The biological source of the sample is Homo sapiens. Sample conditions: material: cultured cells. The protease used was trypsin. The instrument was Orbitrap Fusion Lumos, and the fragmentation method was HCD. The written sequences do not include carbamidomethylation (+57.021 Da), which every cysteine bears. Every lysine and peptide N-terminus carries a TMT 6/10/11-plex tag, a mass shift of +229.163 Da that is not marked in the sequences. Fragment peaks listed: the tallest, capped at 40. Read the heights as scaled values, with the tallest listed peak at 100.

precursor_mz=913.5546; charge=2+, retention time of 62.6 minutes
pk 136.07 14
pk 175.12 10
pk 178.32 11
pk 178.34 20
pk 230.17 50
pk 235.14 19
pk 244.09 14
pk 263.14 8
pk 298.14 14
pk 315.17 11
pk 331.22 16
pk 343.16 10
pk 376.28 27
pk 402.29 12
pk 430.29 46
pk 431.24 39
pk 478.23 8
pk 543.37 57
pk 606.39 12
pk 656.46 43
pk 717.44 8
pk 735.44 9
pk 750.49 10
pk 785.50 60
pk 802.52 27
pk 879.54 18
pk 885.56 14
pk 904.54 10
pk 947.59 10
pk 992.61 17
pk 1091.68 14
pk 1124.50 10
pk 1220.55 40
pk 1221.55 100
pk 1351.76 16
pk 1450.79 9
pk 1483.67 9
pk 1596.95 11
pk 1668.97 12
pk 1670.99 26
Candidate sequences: {"YKELVEMVK": "very strong, 99%"}
Mods: only the fixed ones
Formula: C76[13C]12H147N14[15N]3O21S
Precursor mass error: -2.5 ppm
Explained intensity: 25%
From protein: DnaJ homolog subfamily C member 2 (DNAJC2, Q99543)
Location: 596-604
Species: Homo sapiens
Peak annotations: 230.17 whole tag | 376.28 y1 | 879.54 b3 | 992.61 b4 | 1351.76 b7 | 136.07 imm(Y) | 1091.68 b5 | 606.39 y3 | 947.59 y6 | 750.49 b2 | 904.54 p-H2O++ | 735.44 y4 | 717.44 y8++